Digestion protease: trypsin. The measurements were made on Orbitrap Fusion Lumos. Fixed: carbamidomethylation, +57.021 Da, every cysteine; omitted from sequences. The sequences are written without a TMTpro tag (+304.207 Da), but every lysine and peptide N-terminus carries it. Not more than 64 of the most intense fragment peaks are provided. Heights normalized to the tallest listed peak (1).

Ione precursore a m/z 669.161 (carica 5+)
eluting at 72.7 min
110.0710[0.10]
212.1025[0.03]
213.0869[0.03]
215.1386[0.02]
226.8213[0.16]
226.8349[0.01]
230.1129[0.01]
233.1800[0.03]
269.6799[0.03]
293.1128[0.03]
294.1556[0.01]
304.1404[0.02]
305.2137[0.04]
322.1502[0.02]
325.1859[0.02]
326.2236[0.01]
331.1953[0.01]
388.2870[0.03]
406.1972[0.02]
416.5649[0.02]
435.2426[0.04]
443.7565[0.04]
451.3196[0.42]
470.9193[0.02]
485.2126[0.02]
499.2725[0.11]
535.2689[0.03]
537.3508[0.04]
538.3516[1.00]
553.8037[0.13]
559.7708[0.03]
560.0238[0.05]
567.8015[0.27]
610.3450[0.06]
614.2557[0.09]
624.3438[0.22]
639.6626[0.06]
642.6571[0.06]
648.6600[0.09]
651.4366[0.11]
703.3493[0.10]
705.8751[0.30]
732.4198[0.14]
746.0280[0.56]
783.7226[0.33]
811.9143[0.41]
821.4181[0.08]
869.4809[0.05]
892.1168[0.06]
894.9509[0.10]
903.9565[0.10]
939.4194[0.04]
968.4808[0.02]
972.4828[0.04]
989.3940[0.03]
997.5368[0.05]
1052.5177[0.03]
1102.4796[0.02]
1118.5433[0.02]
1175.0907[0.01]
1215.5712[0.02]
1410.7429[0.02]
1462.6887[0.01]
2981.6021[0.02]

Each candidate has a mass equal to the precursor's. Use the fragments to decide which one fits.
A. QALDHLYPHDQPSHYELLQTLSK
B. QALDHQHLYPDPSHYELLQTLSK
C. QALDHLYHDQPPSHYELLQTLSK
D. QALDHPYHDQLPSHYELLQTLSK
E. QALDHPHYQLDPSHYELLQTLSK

Answer: B
Count of matched b and y ions: 17 for A, 25 for B, 17 for C, 17 for D and 17 for E.

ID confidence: very strong
Identified fragments: {"110.0710": "immonium H", "212.1025": "internal QT-H2O", "213.0869": "internal PD", "215.1386": "internal TL", "230.1129": "internal QT", "269.6799": "y2^2", "293.1128": "internal YE", "304.1404": "internal PSH-H2O", "305.2137": "intact tag", "322.1502": "internal PSH", "326.2236": "y3^2", "406.1972": "internal YEL", "416.5649": "b8^3", "435.2426": "b5^2", "451.3196": "y1", "470.9193": "b9^3", "485.2126": "internal PSHY", "499.2725": "b6^2", "538.3516": "y2", "567.8015": "b7^2", "614.2557": "internal PSHYE", "624.3438": "b8^2", "648.6600": "b14^3", "651.4366": "y3", "705.8751": "b9^2", "732.4198": "b4", "746.0280": "b16^3", "783.7226": "b17^3", "811.9143": "b11^2", "821.4181": "b18^3", "869.4809": "b5", "894.9509": "b13-H2O^2", "903.9565": "b13^2", "972.4828": "b14^2", "997.5368": "b6", "1118.5433": "b16^2", "1175.0907": "b17^2", "1410.7429": "b9"}